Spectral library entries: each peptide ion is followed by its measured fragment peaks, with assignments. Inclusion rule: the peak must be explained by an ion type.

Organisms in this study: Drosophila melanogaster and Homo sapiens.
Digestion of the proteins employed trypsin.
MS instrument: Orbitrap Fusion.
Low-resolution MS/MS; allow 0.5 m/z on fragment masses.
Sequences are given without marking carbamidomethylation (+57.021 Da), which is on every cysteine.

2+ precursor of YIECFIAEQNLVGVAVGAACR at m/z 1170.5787
406.10 35 y3 or b3
534.15 36 y5
566.07 20 b4
616.10 19 y6-NH3
704.24 98 y7
713.24 19 b5
860.26 100 y9
861.45 25 y9 isotope
959.26 52 y10
1072.38 25 y11
1073.39 17 y11 isotope
1161.66 19 precursor-H2O++
Est. probability: 0.99

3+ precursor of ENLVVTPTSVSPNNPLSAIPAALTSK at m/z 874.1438
129.08 19 y1-H2O
147.07 16 y1
244.13 68 b2
335.13 17 y3
339.07 19 b3-H2O
357.12 41 b3
456.13 38 b4
555.17 24 b5
656.23 22 b6
687.26 100 y7
688.27 37 y7 isotope
747.59 25 y15++
800.29 21 y8
871.43 27 y9
958.41 37 y10
959.41 20 y10 isotope
982.99 28 y20++
1024.43 38 y21-H2O++
1168.54 37 y12
Est. probability: 0.99

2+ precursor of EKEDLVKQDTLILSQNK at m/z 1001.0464
129.09 10 y1-H2O
240.07 6 b2-H2O
244.11 5 y2-NH3
261.13 17 y2
371.16 7 y3-H2O
372.17 9 y3-NH3
387.13 6 b3
389.18 5 y3
476.20 36 y4
477.16 5 y4 isotope
484.14 8 b4-H2O
502.15 7 b4
589.26 27 y5
590.24 4 y5 isotope
597.17 6 b5-H2O
615.19 5 b5
686.30 4 a6
696.27 12 b6-H2O
702.29 11 y6
714.25 12 b6
807.95 7 y14++
842.32 5 b7
872.46 13 y15++
916.48 9 y8
936.60 8 y16++
952.39 4 b8-H2O
992.13 100 precursor-H2O++
1031.36 9 y9
1032.48 5 y9 isotope
1085.40 6 b9
1142.53 6 y10-NH3
1159.46 13 y10
1160.45 5 y10 isotope
1287.59 9 y11
Est. probability: 0.99

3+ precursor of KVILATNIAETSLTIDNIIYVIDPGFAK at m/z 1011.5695
120.05 8 immonium F
201.09 7 y2-NH3
228.10 8 b2
454.30 8 b4
519.15 100 y5
520.15 17 y5 isotope
527.28 8 b10++
626.24 12 b6
634.19 16 y6
635.13 8 y6 isotope
728.91 16 b14++
747.29 22 y7
842.23 8 b16++
853.44 16 b8
899.60 11 b17++
1009.38 26 y9
1122.50 32 y10
1123.58 17 y10 isotope
Est. probability: 0.99